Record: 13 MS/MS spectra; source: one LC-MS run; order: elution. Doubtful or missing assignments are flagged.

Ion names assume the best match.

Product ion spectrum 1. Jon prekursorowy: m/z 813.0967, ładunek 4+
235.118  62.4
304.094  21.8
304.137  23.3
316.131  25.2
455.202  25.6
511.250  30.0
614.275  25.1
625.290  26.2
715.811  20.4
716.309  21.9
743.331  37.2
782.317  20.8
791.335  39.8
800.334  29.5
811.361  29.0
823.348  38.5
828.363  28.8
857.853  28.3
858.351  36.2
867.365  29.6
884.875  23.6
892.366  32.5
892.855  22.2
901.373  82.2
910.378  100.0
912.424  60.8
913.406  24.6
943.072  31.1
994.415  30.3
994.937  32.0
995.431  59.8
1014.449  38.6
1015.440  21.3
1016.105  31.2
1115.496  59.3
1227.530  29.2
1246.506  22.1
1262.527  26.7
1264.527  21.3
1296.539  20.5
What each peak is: 743.331 y(5); 858.351 y(6) +D
Top candidate: LTDEELDEM(ox)MREADLNGDGQIDYEEFR (0.30)

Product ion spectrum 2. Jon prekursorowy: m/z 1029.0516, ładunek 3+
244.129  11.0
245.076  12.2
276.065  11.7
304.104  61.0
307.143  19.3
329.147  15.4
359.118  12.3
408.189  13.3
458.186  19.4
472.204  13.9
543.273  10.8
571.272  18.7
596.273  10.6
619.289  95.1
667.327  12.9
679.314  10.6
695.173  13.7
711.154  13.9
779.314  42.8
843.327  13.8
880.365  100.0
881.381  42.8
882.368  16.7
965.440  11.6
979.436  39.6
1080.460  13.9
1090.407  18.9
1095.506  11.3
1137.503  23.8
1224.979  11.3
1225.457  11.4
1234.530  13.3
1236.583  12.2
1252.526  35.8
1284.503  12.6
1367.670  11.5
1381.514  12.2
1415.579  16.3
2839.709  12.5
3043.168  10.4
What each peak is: 307.143 y(2) +C(cam)K; 408.189 y(3) +T; 619.289 y(5) +PN; 779.314 y(6) +C(cam); 880.365 y(7) +T; 979.436 y(8) +V; 1080.460 y(9) +T; 1137.503 y(10) +G; 1252.526 y(11) +D; 1415.579 y(12) +Y; 329.147 b(3) +VND; 458.186 b(4) +E; 571.272 b(5) +I; 1234.530 y(11)-H2O; 543.273 a(5); 245.076 int DE; 276.065 int C(cam)D; 359.118 int NDE; 472.204 int NDEI
Top candidate: VNDEIC(cam)DC(cam)C(cam)DGSDEYDGTVTC(cam)PNTC(cam)K at M+1 (0.99)
Theoretical neutral mass: 3083.1195 Da

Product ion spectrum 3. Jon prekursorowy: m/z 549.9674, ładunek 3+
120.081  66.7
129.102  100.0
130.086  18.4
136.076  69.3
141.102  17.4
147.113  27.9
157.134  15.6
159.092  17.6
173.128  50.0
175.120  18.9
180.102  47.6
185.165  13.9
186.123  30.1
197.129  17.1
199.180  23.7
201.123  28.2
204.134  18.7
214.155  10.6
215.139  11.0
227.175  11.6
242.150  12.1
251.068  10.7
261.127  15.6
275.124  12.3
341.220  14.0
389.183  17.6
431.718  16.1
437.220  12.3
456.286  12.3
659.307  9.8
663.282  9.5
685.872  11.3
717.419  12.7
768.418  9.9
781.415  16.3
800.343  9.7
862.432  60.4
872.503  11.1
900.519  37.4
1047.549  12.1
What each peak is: -
Top candidate: none found

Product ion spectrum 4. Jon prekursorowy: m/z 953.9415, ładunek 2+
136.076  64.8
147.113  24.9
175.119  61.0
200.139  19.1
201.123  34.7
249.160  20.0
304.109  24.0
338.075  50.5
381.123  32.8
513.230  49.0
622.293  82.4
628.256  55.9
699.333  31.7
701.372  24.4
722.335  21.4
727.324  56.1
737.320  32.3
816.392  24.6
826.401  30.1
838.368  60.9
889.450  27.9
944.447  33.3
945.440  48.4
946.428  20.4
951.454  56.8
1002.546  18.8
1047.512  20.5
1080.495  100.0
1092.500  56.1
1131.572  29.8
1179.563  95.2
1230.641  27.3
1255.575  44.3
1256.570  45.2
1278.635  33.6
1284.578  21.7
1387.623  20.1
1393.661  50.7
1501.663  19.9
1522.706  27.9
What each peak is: 175.119 y(1) +R; 701.372 y(6); 816.392 y(7) +D; 945.440 y(8) +E; 1092.500 y(9) +F; 1255.575 y(10) +Y; 249.160 a(2); 136.076 Y immonium; 1256.570 y(10) isotope
Top candidate: LYQNMYFEDNNGQIR at M+2 (0.75) or LYQN(deam)MYFEDNNGQIR at M+1 (0.15)

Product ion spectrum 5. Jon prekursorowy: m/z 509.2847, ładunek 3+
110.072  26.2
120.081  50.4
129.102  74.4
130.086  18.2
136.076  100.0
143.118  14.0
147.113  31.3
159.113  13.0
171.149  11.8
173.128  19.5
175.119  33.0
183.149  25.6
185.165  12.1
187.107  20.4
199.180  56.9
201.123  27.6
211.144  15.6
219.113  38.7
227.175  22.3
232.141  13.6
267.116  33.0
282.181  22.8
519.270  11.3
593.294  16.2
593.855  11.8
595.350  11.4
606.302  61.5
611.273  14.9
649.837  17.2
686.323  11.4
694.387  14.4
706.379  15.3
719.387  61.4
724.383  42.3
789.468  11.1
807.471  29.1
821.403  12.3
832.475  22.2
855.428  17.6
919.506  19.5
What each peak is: 147.113 y(1) +K; 593.294 y(10)++; 649.837 y(11)++ +L; 706.379 y(12)++ +L; 227.175 b(2) +LL; 129.102 y(1)-H2O; 130.086 y(1)-NH3; 199.180 a(2); 136.076 Y immonium
Top candidate: LLLSATYKEDMLK at M+1 (0.85)
Theoretical neutral mass: 1523.8269 Da

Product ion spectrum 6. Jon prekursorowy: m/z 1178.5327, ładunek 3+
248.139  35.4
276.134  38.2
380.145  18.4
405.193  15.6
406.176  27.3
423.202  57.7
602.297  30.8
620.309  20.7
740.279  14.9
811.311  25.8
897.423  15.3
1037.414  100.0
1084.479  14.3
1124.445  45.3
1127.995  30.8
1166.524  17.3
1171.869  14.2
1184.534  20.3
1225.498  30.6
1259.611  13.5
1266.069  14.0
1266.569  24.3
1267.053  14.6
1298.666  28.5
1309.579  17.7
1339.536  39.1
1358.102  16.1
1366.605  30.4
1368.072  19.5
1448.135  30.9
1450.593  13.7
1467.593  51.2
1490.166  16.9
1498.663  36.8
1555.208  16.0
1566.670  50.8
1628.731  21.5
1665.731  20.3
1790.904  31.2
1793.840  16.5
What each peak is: 740.279 y(6); 811.311 y(7) +A; 1037.414 y(9) +PE; 1124.445 y(10) +S; 1225.498 y(11) +T; 1339.536 y(12) +N; 1467.593 y(13) +Q; 1566.670 y(14) +V; 1665.731 y(15) +V; 1793.840 y(16) +K; 897.423 y(16)++; 1084.479 y(20)++; 1127.995 y(21)++ +S; 1184.534 y(22)++ +I; 1266.069 y(23)++ +Y; 1309.579 y(24)++ +S; 1366.605 y(25)++ +N; 1448.135 y(26)++ +Y; 1498.663 y(27)++ +T; 1555.208 y(28)++ +L; 1628.731 y(29)++ +F; 276.134 b(2) +QF; 423.202 b(3) +F; 1450.593 y(13)-NH3; 1358.102 y(25)-NH3++; 1490.166 y(27)-NH3++; 405.193 b(3)-H2O; 406.176 b(3)-NH3; 620.309 b(5)-NH3; 1259.611 b(10)-H2O; 248.139 a(2); 1171.869 precursor-H2O+++; 1266.569 y(23)++ isotope
Top candidate: QFFLTYNSYISGSDDKVVQNTSPEAC(cam)ASSC(cam)R at M+2 (0.99)
Theoretical neutral mass: 3530.5718 Da
Protein: Sushi, von Willebrand factor type A, EGF and pentraxin domain-containing protein 1 (pdam_00004327, A0A3M6T8D1)

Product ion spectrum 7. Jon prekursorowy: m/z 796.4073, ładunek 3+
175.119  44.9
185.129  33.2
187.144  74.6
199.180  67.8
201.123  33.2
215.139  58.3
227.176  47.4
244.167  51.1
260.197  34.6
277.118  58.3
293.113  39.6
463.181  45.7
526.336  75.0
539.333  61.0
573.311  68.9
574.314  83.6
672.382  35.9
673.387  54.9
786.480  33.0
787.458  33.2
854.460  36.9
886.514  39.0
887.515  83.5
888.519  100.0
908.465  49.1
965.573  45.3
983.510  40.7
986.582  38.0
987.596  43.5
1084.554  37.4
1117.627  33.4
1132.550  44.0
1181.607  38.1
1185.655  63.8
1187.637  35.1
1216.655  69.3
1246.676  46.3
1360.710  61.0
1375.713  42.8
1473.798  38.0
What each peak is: 854.460 y(8); 983.510 y(9) +E; 1084.554 y(10) +T; 1181.607 y(11) +P; 227.176 b(2) +LL; 908.465 b(8); 201.123 y(4)-NH3++; 199.180 a(2)
Top candidate: LLMQVGHEPISPTESTTFLGTK at M+1 (0.90)
Theoretical neutral mass: 2385.2250 Da

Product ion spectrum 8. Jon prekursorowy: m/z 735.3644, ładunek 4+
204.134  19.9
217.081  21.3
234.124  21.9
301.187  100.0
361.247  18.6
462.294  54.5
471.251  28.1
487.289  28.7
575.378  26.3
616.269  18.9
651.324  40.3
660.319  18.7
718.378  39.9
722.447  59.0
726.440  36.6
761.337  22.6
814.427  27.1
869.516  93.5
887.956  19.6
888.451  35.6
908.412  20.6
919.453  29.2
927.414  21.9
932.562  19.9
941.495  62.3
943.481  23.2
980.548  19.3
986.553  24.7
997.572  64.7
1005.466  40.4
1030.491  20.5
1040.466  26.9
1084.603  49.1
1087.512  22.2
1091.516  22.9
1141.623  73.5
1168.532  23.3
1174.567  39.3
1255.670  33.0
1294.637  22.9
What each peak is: 204.134 y(2) +GK; 301.187 y(3) +P; 919.453 y(8); 1294.637 y(11) +FEV; 1174.567 y(20)++
Top candidate: TVNFKPQFSESSYKFEVFENDLPGK at M+1 (0.55)

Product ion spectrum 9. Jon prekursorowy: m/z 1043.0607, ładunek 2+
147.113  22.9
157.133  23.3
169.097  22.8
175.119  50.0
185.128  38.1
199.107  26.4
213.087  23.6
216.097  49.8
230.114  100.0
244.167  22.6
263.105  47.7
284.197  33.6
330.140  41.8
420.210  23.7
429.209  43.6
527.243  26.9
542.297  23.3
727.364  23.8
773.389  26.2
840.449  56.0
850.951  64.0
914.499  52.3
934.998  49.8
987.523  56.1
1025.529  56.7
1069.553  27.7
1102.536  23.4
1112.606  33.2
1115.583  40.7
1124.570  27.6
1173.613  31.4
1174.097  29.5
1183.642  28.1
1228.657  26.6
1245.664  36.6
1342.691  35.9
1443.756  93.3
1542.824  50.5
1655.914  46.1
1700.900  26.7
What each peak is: 175.119 y(1) +R; 773.389 y(6); 987.523 y(8) +TL; 1115.583 y(9) +Q; 1228.657 y(10) +L; 1342.691 y(11) +N; 1443.756 y(12) +T; 1542.824 y(13) +V; 1655.914 y(14) +L; 216.097 b(2) +SQ; 330.140 b(3) +N; 429.209 b(4) +V; 542.297 b(5) +L; 230.114 int QT
Top candidate: SQNVLVTNLQTLQNNLER at M+1 (0.99)
Theoretical neutral mass: 2083.1022 Da

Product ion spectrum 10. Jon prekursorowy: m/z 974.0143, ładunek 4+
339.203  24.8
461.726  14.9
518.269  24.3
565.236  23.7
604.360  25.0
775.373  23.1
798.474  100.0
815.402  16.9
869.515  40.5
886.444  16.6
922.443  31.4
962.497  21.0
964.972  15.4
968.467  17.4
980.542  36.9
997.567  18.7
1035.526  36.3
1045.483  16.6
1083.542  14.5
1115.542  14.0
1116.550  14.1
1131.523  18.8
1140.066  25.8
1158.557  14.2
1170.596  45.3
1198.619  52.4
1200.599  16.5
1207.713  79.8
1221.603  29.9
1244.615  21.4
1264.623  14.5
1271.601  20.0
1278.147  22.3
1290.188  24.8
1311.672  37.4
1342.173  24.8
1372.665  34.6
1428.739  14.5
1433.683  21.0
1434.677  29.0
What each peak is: 604.360 y(5); 798.474 y(7) +PP; 869.515 y(8) +A; 997.567 y(9) +Q; 1207.713 y(11) +PL; 1290.188 y(23)++; 565.236 b(5); 775.373 b(7) +PL; 922.443 b(8) +F; 461.726 b(8)++; 1035.526 b(9) +L; 518.269 b(9)++; 1311.672 b(11) +YL; 1140.066 b(20)++; 1221.603 b(21)++ +Y; 1278.147 b(22)++ +I; 1342.173 b(23)++ +Q; 980.542 y(9)-NH3; 339.203 int QPL
Top candidate: HDPSQPLFLYLPYQAVHSANYIQPLQAPPSEIKK at M+3 (0.90)
Theoretical neutral mass: 3889.0203 Da

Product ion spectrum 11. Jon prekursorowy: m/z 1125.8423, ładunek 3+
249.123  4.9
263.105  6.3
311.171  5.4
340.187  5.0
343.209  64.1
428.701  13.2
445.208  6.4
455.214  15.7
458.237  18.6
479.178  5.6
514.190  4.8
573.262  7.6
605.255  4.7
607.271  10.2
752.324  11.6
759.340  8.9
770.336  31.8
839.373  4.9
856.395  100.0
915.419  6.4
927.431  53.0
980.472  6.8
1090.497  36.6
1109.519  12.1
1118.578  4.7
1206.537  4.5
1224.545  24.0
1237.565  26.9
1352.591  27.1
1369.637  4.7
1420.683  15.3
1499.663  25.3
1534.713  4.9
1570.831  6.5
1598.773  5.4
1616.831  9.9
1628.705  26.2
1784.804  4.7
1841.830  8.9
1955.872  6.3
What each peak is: 343.209 y(3) +PGR(me); 458.237 y(4) +D; 573.262 y(5) +D; 759.340 y(6) +W; 856.395 y(7) +P; 428.701 y(7)++; 927.431 y(8) +A; 1090.497 y(9) +Y; 1237.565 y(10) +F; 1352.591 y(11) +D; 1499.663 y(12) +F; 1628.705 y(13) +E; 1784.804 y(15) +GV; 1841.830 y(16) +G; 1955.872 y(17) +N; 249.123 b(2) +FT; 479.178 b(4) +DD; 607.271 b(5) +K; 770.336 b(6) +Y; 980.472 b(8) +PL; 1109.519 b(9) +E; 1224.545 b(10) +D; 1534.713 b(13) +PVN; 839.373 y(7)-NH3; 455.214 y(8)-H2O++; 752.324 b(6)-H2O; 1206.537 b(10)-H2O; 263.105 int FD; 311.171 int PVN; 340.187 int PLE; 514.190 int PWDD
Top candidate: FTDDKYPLEDPVNGGVEFDFYAPWDDPGR(me) (0.80) or FTDDKYPLEDPVNGGVEFDFYAPWDD(me)PGR (0.05)
Protein: Glycoside hydrolase family 31 N-terminal domain-containing protein (pdam_00018630, A0A3M6UJQ1)

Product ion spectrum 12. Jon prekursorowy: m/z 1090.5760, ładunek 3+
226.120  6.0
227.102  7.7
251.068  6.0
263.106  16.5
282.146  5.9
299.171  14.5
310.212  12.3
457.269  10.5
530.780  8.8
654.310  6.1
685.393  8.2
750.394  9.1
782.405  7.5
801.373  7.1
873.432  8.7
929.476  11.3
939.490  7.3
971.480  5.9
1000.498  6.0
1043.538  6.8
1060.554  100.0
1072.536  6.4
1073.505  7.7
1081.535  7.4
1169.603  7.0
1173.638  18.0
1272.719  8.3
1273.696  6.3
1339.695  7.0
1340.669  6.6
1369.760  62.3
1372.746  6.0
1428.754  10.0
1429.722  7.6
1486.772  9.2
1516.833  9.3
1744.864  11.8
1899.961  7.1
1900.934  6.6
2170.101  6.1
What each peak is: 750.394 y(6); 1060.554 y(9) +PNV; 530.780 y(9)++; 1173.638 y(10) +L; 1272.719 y(11) +V; 1369.760 y(12) +P; 685.393 y(12)++; 1516.833 y(13) +F; 2170.101 y(19); 971.480 b(9); 1899.961 b(17); 1043.538 y(9)-NH3; 282.146 b(3)-H2O; 226.120 int PQ; 227.102 int PE; 310.212 int PVL; 654.310 int PQLDAE
Top candidate: EAVNPEFLAKPQLDAEFPVLPNVNLSFNR at M+1 (0.80) or EAVNPEFLAKPQ(deam)LDAEFPVLPNVNLSFNR (0.10)

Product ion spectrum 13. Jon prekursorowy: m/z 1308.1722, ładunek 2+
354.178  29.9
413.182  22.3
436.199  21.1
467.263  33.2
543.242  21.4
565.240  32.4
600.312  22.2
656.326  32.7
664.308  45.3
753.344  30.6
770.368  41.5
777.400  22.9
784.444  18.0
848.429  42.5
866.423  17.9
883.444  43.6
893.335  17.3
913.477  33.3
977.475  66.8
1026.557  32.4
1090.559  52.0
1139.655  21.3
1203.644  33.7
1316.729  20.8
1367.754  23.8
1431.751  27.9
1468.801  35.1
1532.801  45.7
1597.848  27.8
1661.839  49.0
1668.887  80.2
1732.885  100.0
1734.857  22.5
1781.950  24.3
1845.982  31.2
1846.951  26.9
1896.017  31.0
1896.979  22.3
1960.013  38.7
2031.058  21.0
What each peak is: 436.199 y(3) +NM(ox)R; 565.240 y(4) +E; 664.308 y(5) +V; 777.400 y(6) +I; 848.429 y(7) +A; 977.475 y(8) +E; 1090.559 y(9) +I; 1203.644 y(10) +L; 1316.729 y(11) +L; 1431.751 y(12) +D; 1532.801 y(13) +T; 1661.839 y(14) +E; 1732.885 y(15) +A; 1845.982 y(16) +I; 1960.013 y(17) +N; 2031.058 y(18) +A; 656.326 b(7); 770.368 b(8) +N; 883.444 b(9) +I; 600.312 y(5)-CH4SO; 913.477 y(8)-CH4SO; 1026.557 y(9)-CH4SO; 1367.754 y(12)-CH4SO; 1468.801 y(13)-CH4SO; 1597.848 y(14)-CH4SO; 1668.887 y(15)-CH4SO; 1896.017 y(17)-CH4SO; 753.344 b(8)-NH3; 866.423 b(9)-NH3; 354.178 int PAAN; 467.263 int PAANI
Top candidate: ISTDPAANIAETDLLIEAIVENM(ox)R (0.99)
Theoretical neutral mass: 2614.3160 Da
Protein: Hydroxyacyl-coenzyme A dehydrogenase, mitochondrial (pdam_00009464, A0A3M6TGA8)

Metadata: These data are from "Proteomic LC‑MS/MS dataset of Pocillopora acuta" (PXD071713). Species of origin: Pocillopora acuta. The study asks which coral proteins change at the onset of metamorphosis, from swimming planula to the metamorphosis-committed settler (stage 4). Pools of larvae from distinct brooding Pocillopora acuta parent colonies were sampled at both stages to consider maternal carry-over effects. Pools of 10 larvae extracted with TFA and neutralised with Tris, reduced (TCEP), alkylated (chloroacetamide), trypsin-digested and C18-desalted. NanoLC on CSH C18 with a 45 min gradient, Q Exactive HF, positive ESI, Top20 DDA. The sample: material: whole larvae (pool of 10); time: stage 4 settler. Protein cleavage by trypsin. Fragmentation: HCD; instrument: Q Exactive HF.